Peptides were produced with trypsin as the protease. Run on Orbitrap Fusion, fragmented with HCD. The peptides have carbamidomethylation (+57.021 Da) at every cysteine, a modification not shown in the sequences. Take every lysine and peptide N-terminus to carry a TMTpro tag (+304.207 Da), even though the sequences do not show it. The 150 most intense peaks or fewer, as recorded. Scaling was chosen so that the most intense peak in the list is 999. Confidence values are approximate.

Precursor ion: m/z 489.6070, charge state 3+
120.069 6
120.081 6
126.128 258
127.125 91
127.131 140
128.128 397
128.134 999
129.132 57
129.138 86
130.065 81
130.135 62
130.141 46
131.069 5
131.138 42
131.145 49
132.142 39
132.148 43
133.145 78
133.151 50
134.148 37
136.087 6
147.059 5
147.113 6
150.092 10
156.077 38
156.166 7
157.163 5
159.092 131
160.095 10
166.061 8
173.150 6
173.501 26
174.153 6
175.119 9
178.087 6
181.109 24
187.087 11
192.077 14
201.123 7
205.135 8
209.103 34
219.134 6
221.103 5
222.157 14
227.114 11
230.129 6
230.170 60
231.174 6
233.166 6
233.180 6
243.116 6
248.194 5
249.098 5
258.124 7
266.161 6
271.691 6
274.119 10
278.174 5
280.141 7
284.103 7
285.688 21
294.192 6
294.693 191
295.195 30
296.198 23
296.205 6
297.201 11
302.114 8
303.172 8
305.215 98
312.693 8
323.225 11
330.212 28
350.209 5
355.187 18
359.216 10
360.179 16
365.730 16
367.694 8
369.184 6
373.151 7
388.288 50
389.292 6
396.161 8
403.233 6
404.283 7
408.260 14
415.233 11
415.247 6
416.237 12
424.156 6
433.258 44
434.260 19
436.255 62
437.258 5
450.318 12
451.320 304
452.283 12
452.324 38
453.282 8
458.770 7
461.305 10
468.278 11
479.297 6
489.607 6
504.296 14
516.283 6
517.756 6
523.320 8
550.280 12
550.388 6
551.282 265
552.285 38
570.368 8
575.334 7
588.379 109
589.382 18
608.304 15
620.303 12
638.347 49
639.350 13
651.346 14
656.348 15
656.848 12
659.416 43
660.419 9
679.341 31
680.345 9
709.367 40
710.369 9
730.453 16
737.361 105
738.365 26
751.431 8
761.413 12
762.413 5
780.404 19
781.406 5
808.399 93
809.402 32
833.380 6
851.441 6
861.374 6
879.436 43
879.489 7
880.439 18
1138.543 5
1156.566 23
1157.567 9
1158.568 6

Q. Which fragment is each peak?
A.
451.320 y1 +K
588.379 y2 +H
294.693 y2²⁺
659.416 y3 +A
330.212 y3²⁺
730.453 y4 +A
365.730 y4²⁺
458.770 y5²⁺ +W
516.283 y6²⁺ +D
436.255 b1 +M
551.282 b2 +D
737.361 b3 +W
808.399 b4 +A
879.436 b5 +A
570.368 y2-H2O
408.260 a1
709.367 a3
780.404 a4
851.441 a5
489.607 p³⁺
181.109 AH-CO internal
209.103 AH internal
230.129 WA-CO internal
258.124 WA internal
274.119 DW-CO internal
280.141 AAH internal
302.114 DW internal
373.151 DWA internal
159.092 imm W
305.215 tag ion
126.128 reporter ion
127.125 reporter ion
127.131 reporter ion
128.128 reporter ion
128.134 reporter ion
129.132 reporter ion
129.138 reporter ion
130.135 reporter ion
130.141 reporter ion
131.138 reporter ion
131.145 reporter ion
132.142 reporter ion
132.148 reporter ion
133.145 reporter ion
133.151 reporter ion
134.148 reporter ion
160.095 imm W M+1
295.195 y2²⁺ M+1
437.258 b1 M+1
452.324 y1 M+1
552.285 b2 M+1
589.382 y2 M+1
660.419 y3 M+1
710.369 a3 M+1
738.365 b3 M+1
781.406 a4 M+1
809.402 b4 M+1
880.439 b5 M+1

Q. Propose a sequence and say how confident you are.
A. MDWAAHK
Estimated probability: 99%

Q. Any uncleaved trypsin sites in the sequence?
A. No site was missed.